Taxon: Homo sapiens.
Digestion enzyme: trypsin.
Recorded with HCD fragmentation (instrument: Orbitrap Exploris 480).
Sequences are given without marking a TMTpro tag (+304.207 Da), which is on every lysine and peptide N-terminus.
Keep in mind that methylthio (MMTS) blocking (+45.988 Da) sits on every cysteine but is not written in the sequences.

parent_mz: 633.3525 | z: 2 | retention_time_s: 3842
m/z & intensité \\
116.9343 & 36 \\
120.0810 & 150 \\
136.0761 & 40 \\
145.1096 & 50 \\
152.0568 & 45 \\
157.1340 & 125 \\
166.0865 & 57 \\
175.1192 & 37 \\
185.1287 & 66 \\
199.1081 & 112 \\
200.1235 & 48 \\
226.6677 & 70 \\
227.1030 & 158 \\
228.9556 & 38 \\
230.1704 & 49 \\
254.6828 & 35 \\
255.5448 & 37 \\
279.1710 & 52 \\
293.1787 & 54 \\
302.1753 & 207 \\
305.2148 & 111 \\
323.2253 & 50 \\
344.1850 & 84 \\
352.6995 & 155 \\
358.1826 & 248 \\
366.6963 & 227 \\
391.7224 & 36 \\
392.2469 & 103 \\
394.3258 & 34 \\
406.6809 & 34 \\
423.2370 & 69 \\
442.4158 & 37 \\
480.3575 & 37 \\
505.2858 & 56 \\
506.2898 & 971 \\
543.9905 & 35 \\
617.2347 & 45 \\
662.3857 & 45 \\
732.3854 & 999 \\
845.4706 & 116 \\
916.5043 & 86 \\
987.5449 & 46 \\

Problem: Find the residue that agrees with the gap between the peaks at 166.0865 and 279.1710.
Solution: Difference 113.0845, in line with leucine or isoleucine (L/I) (residue mass 113.0841).

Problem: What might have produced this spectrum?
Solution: SNPELAAIF - 0.85 / SNPELAALF - 0.15
These differ only by I and L, which have the same mass.

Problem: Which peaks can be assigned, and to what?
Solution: 732.3854 is b4, 506.2898 is b2, 227.1030 is internal PE, 120.0810 is imm(F), 157.1340 is internal LA-CO, 845.4706 is b5, 199.1081 is internal PE-CO, 305.2148 is cleaved tag, 392.2469 is b1, 916.5043 is b6, 185.1287 is internal LA, 166.0865 is y1, 279.1710 is y2, 987.5449 is b7

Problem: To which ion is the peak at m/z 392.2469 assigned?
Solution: Identity of m/z 392.2469: b1 - the first residue (S), charge 1+.